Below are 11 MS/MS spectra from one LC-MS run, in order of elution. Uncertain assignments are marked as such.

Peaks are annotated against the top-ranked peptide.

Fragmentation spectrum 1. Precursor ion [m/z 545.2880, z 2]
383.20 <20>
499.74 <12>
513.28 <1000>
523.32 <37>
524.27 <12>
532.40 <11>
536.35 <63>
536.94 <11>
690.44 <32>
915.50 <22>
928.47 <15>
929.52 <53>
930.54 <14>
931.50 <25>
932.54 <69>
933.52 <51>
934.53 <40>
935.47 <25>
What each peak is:
915.50 b6
536.35 parent-H2O^2+
Proposed sequence: [+304.2071]-SAAYAM[+15.9949]R, 60%; alternatively other, 40%
Precursor neutral mass: 1088.561 Da

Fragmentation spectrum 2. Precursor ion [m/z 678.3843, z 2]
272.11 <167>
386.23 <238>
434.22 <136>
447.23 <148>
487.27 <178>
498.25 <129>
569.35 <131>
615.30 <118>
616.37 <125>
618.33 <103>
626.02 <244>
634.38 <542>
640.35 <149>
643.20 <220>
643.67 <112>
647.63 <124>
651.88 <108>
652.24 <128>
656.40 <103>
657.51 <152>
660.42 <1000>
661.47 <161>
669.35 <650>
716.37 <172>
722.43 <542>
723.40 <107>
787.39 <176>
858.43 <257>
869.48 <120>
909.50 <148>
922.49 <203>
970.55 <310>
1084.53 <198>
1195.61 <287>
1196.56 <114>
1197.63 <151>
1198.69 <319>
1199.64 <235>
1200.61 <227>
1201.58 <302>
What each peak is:
386.23 y4
722.43 y8
922.49 y10 +TV
434.22 b1 +[+304.2071]-E
634.38 b3 +TV
970.55 b7
272.11 y3-NH3
616.37 b3-H2O
669.35 parent-H2O^2+
723.40 y8 iso1
Proposed sequence: [+304.2071]-ETVPPAAPGGR, 90%
Precursor mass error: +0.8 ppm | Backbone bonds with an ion: 3 of 10 | Source protein: NADH-quinone oxidoreductase subunit I (nuoI, A0A291QDJ2) | Protein's organism: Streptomyces formicae | Precursor neutral mass: 1354.754 Da | Stretches of unproven order: T2-V3, P4-A7, P8-R11

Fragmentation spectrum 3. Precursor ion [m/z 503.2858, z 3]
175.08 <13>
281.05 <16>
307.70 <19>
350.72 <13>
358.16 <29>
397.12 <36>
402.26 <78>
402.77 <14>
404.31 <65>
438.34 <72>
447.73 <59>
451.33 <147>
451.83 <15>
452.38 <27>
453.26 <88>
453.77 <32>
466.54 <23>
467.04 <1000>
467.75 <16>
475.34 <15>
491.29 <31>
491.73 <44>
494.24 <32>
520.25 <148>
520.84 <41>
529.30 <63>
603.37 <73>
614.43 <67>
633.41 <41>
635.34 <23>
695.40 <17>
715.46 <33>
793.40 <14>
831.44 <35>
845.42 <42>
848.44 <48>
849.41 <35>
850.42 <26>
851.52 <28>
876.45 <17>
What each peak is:
451.33 y1 +K[+304.2071]
614.43 y2 +Y
715.46 y3 +T
438.34 y4^2+ +C[+57.0215]
633.41 b4
793.40 b5 +C[+57.0215]
447.73 b6^2+ +T
520.25 b3 or b7-H2O^2+
Proposed sequence: [+304.2071]-GASIC[+57.0215]TYK[+304.2071], 99%
Precursor mass error: -0.4 ppm | Backbone bonds with an ion: 4 of 7 | Source protein: NADH-quinone oxidoreductase subunit E (KY5_4711, A0A291QDF1) | Protein's organism: Streptomyces formicae | Precursor neutral mass: 1506.836 Da | Stretches of unproven order: G1-I4

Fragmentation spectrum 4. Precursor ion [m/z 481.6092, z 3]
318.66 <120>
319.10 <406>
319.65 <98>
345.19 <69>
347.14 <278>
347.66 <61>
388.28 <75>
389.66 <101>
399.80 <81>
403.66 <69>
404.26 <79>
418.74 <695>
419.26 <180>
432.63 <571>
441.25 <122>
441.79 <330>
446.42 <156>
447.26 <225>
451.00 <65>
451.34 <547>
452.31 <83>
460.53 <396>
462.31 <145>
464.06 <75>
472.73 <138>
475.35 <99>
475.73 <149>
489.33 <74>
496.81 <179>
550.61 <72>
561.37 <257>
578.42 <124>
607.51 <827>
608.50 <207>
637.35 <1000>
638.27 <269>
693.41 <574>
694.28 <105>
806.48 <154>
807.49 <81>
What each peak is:
637.35 y5
489.33 b2 +[+304.2071]-AL
693.41 b4 +M[+15.9949]G
806.48 b5 +L
403.66 b5^2+
319.10 y5^2+ or y8^3+
475.73 parent-H2O^3+
638.27 y5 iso1
694.28 b4 iso1
Proposed sequence: [+304.2071]-ALM[+15.9949]GLPEVHR, 90%
Precursor mass error: +1.5 ppm | Backbone bonds with an ion: 3 of 9 | Source protein: Molybdopterin molybdenumtransferase (KY5_3382c, A0A291Q9C8) | Protein's organism: Streptomyces formicae | Precursor neutral mass: 1441.806 Da | Stretches of unproven order: A1-L2, M3-G4, P6-R10

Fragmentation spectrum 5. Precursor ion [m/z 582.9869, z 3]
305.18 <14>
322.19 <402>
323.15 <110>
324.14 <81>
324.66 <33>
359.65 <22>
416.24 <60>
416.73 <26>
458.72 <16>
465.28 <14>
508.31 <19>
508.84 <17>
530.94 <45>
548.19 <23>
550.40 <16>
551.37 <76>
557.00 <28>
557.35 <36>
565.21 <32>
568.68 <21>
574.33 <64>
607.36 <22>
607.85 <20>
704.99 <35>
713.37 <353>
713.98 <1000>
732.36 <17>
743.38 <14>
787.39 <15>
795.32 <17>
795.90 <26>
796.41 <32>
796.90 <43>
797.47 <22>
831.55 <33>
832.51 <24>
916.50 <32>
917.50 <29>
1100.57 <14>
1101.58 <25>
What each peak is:
322.19 y2 +FR
732.36 y6
916.50 y8 +PS
1100.57 y10 +AI
831.55 b5
416.24 b5^2+
557.00 b8^2+ +PSP
607.36 b9^2+ +T
713.37 b11^2+ +PD
Proposed sequence: [+304.2071]-RADAIPSPTPDFR, 99%
Precursor mass error: +0.2 ppm | Backbone bonds with an ion: 6 of 12 | Source protein: Regulatory, ligand-binding protein related to C-terminal domains of K+ channels (KY5_7772c, A0A291QLS8) | Protein's organism: Streptomyces formicae | Precursor neutral mass: 1745.939 Da | Stretches of unproven order: R1-D3, A4-I5, P6-S7, P10-D11, F12-R13

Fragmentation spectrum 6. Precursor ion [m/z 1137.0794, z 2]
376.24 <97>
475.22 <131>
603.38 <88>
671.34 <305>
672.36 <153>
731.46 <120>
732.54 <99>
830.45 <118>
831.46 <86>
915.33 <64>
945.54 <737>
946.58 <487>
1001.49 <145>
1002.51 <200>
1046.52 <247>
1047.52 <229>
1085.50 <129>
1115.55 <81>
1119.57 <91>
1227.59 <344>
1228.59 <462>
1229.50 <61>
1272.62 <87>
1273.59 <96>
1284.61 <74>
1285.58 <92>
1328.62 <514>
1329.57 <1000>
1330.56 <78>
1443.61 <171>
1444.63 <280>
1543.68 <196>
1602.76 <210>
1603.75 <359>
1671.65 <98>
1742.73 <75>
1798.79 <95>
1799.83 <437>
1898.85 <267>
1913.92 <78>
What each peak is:
671.34 y5
1001.49 y9
1227.59 y11 +PE
1328.62 y12 +T
1443.61 y13 +D
1798.79 y17
376.24 b1 +[+304.2071]-A
475.22 b2 +V
603.38 b4 +GA
731.46 b5 +Q
830.45 b6 +V
945.54 b7 +D
1046.52 b8 +T
1272.62 b10 +PE
1602.76 b14
1115.55 a9
672.36 y5 iso1
946.58 b7 iso1
Proposed sequence: [+304.2071]-AVGAQVDTPESGGEPNVWR, 99%
Precursor mass error: +1.5 ppm | Backbone bonds with an ion: 9 of 18 | Source protein: 3-phosphoshikimate 1-carboxyvinyltransferase (aroA, A0A291QFR3) | Protein's organism: Streptomyces formicae | Precursor neutral mass: 2272.144 Da | Stretches of unproven order: G3-A4, P9-E10, S11-E14, P15-R19

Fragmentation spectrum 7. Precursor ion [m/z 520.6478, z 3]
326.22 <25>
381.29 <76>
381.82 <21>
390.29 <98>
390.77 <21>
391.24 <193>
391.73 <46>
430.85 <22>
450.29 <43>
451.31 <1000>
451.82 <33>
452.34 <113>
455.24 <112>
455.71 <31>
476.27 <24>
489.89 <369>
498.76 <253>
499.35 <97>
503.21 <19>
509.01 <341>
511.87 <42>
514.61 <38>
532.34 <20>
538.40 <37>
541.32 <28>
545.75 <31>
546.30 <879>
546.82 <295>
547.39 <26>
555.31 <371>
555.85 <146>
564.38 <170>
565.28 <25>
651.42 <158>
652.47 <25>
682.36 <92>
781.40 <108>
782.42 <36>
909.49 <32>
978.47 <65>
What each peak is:
451.31 y1 +K[+304.2071]
564.38 y2 +I
651.42 y3 +S
326.22 y3^2+
390.29 y4^2+ +Q
682.36 b3 +[+304.2071]-TEF
781.40 b4 +V
391.24 b4^2+
909.49 b5 +Q
455.24 b5^2+
498.76 b6^2+ +S
555.31 b7^2+ +I
381.29 y4-H2O^2+
430.85 y5-H2O^2+
978.47 b6-H2O
489.89 b6-H2O^2+
546.30 b7-H2O^2+ or y2-H2O
565.28 y2 iso1
652.47 y3 iso1
782.42 b4 iso1
Proposed sequence: [+304.2071]-TEFVQSIK[+304.2071], 99%
Precursor mass error: -0.0 ppm | Backbone bonds with an ion: 5 of 7 | Source protein: 1-pyrroline-4-hydroxy-2-carboxylate deaminase (KY5_6954c, A0A291QK70) | Protein's organism: Streptomyces formicae | Precursor neutral mass: 1558.922 Da | Stretches of unproven order: T1-F3

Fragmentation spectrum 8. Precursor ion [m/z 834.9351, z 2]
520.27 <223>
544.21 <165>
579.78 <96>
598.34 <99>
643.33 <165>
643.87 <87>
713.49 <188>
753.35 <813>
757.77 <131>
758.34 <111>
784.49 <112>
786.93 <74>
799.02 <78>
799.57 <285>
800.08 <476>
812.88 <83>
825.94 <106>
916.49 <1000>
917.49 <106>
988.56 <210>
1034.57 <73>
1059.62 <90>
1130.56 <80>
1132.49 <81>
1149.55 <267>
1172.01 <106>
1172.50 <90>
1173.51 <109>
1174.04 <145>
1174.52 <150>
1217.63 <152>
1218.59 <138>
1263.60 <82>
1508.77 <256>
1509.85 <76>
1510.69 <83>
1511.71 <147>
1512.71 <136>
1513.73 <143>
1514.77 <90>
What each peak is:
520.27 y4
916.49 y8
1132.49 y10 +TD
1263.60 y11 +M
753.35 b4
1034.57 b7 +PIA
1149.55 b8 +D
825.94 parent-H2O^2+
917.49 y8 iso1
Proposed sequence: [+304.2071]-TMTDPIADMLTR, 90%
Precursor mass error: +0.6 ppm | Backbone bonds with an ion: 5 of 11 | Source protein: Small ribosomal subunit protein uS8 (rpsH, A0ABY3WJI4) | Protein's organism: Streptomyces formicae | Precursor neutral mass: 1667.856 Da | Stretches of unproven order: T3-D4, P5-A7, M9-R12

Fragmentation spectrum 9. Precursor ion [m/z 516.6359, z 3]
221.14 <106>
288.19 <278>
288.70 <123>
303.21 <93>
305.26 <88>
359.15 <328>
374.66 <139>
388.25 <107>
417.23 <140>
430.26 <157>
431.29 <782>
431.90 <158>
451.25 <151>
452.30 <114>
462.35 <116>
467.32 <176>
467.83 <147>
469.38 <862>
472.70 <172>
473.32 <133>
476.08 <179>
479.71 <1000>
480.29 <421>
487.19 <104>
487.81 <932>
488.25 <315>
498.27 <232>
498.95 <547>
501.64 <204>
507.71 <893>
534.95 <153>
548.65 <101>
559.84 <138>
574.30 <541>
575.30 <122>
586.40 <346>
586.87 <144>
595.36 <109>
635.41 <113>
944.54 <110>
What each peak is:
359.15 y3 +PSR
430.26 y4 +A
574.30 y6 +GS
586.87 y12^2+
431.29 b6^2+
487.81 b7^2+ +L
559.84 b9^2+ +GS
595.36 b10^2+ +A
575.30 y6 iso1
Proposed sequence: [+304.2071]-AMVAALLGSAPSR, 90%
Precursor mass error: +2.1 ppm | Backbone bonds with an ion: 5 of 12 | Source protein: UDP-N-acetylglucosamine 1-carboxyvinyltransferase (murA, A0A291Q9L6) | Protein's organism: Streptomyces formicae | Precursor neutral mass: 1546.886 Da | Stretches of unproven order: M2-L6, G8-S9, P11-R13

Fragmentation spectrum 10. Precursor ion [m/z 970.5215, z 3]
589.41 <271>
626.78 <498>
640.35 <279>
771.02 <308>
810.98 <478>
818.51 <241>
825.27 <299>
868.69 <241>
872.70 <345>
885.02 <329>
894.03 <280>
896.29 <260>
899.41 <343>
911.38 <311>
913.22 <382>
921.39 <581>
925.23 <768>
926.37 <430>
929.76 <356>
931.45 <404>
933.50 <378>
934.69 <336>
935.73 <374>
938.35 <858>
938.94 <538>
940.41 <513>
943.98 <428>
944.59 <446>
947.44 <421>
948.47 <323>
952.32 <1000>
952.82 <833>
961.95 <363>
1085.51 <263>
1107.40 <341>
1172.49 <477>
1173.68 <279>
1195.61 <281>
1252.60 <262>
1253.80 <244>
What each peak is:
640.35 y5
1085.51 y10
1172.49 y11 +S
818.51 b5
931.45 b6 +L
1195.61 b8 +TY
1252.60 b9 +G
913.22 b15^2+
1173.68 y11 iso1
Proposed sequence: [+304.2071]-QTVGQLTYGITTAVSLGGFAHEQAR, 90%
Precursor mass error: +2.0 ppm | Backbone bonds with an ion: 7 of 24 | Source protein: TolB protein (KY5_0227c, A0A291Q171) | Protein's organism: Streptomyces formicae | Precursor neutral mass: 2908.543 Da | Stretches of unproven order: Q1-Q5, T7-Y8, I10-V14, L16-A20, H21-R25

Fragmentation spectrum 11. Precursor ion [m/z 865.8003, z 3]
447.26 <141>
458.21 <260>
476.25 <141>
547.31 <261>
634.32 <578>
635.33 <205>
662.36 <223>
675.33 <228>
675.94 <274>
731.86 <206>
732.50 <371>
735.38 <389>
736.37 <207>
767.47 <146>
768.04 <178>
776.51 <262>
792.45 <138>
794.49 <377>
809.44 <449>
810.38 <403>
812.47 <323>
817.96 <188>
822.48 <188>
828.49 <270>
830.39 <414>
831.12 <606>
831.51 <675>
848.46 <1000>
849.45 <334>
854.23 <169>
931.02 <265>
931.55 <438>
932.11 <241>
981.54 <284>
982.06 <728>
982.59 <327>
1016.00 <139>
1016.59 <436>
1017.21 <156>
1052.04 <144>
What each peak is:
476.25 y4
547.31 y5 +A
634.32 y6 +S
735.38 y7 +T
848.46 y8 +L
731.86 b11^2+
767.47 b12^2+ +A
817.96 b13^2+ +T
931.02 b15^2+ +LL
981.54 b16^2+ +T
458.21 y4-H2O
635.33 y6 iso1
736.37 y7 iso1
849.45 y8 iso1
Proposed sequence: [+304.2071]-ALFESPTVAELATLLTSADDAR, 60%; alternatively other, 40%
Precursor neutral mass: 2594.379 Da

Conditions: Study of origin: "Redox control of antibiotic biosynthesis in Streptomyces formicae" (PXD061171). Organism(s): Streptomyces formicae. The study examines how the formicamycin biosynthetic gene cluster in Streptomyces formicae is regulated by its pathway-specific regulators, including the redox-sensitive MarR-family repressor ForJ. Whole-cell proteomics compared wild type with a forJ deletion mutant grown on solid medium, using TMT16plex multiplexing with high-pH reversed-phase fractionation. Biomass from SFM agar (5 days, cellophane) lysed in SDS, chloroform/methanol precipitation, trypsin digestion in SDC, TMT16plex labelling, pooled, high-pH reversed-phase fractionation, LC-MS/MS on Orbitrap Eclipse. Sample conditions: material: whole-cell biomass; medium: SFM agar; time: 5 days growth. Proteolysis was carried out with trypsin. MS/MS on Orbitrap Eclipse, fragmentation by CID. The fragment scans are low resolution (about ±0.5 m/z).